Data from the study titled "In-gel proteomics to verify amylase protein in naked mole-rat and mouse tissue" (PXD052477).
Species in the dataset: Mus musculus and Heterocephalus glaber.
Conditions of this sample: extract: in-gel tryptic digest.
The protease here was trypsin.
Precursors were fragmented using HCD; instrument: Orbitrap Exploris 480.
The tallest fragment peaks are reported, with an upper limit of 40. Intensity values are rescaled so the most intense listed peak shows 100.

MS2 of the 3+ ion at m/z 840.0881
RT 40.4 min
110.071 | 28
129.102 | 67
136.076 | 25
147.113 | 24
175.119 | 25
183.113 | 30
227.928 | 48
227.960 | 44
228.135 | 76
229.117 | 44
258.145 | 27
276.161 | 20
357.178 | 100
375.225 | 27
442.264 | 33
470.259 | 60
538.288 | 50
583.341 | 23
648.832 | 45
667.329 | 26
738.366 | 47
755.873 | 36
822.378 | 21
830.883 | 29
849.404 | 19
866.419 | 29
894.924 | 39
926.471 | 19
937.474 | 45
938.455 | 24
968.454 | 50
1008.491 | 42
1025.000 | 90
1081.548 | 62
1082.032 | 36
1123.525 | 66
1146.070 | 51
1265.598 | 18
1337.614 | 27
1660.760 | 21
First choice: GAVEIIFKGHEDVDAAQAEYVEK
Chance of being right: 0.99
Modifications: none
Elemental formula: C112H172N28O38
Monoisotopic mass: 2517.2387 Da
Matched intensity: 86%
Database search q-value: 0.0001
Residues the ladder does not order: G1-V3, G9-E11
Fragment annotation:
110.071 | 28 [H immonium]
129.102 | 67 [y1-H2O]
136.076 | 25 [Y immonium]
147.113 | 24 [y1]
175.119 | 25 [?]
183.113 | 30 [?]
227.928 | 48 [?]
227.960 | 44 [?]
228.135 | 76 [b3]
229.117 | 44 [int. VE]
258.145 | 27 [y2-H2O]
276.161 | 20 [y2]
357.178 | 100 [b4]
375.225 | 27 [y3]
442.264 | 33 [a5]
470.259 | 60 [b5]
538.288 | 50 [y4]
583.341 | 23 [b6]
648.832 | 45 [b12++]
667.329 | 26 [y5]
738.366 | 47 [y6]
755.873 | 36 [b14++]
822.378 | 21 [y15-NH3++]
830.883 | 29 [y15++]
849.404 | 19 [y7-NH3]
866.419 | 29 [y7]
894.924 | 39 [y16++]
926.471 | 19 [b18++]
937.474 | 45 [y8]
938.455 | 24 [?]
968.454 | 50 [y17++]
1008.491 | 42 [y9]
1025.000 | 90 [y18++]
1081.548 | 62 [y19++]
1082.032 | 36 [?]
1123.525 | 66 [y10]
1146.070 | 51 [y20++]
1265.598 | 18 [?]
1337.614 | 27 [y12]
1660.760 | 21 [y15]